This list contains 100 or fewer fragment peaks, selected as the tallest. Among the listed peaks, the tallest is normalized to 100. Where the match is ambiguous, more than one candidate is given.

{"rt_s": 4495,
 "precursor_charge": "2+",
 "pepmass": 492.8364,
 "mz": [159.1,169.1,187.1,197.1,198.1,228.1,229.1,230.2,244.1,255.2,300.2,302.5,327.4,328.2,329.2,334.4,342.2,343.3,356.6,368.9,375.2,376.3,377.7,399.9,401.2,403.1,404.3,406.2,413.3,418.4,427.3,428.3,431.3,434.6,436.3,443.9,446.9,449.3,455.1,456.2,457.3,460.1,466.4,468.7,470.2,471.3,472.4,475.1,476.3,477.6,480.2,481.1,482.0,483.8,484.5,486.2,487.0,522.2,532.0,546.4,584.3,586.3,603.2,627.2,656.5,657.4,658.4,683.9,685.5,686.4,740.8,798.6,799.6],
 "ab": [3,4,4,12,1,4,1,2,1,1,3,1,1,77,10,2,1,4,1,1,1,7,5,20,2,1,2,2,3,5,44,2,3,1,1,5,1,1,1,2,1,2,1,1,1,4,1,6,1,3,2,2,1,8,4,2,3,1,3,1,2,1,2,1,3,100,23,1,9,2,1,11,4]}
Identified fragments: 328.2 = y3 +PVL; 685.5 = y4 +K(tmt); 343.3 = y4²⁺; 798.6 = y5 +L; 399.9 = y5²⁺; 187.1 = b2 +SV; 300.2 = b3 +L; 657.4 = b4 +K(tmt); 427.3 = b6²⁺ +PV; 169.1 = b2-H2O; 159.1 = a2; 483.8 = parent-H2O²⁺; 658.4 = b4 M+1; 686.4 = y4 M+1; 799.6 = y5 M+1
Plausible peptides:
1. SVLK(tmt)PVL 0.99
Elemental formula: C44[13C]4H86N9[15N]O11 | Backbone bonds with an ion: 4 of 6 | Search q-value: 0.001 | Protein: F-box only protein 30 (FBXO30, Q8TB52) | Position in protein: 739-745 | Observed mass: 983.658 Da | Order taken from the database: S1-V2, P5-V6

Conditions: Species of origin: Homo sapiens. Conditions of this sample: strain: SH-SY5Y; material: cell lysate; extract: streptavidin enrichment of probe-labelled proteins. The enzyme used for digestion was trypsin. How were the spectra acquired? On Orbitrap Fusion Lumos, using CID. Fragment masses are of low resolution, good to about 0.5 m/z.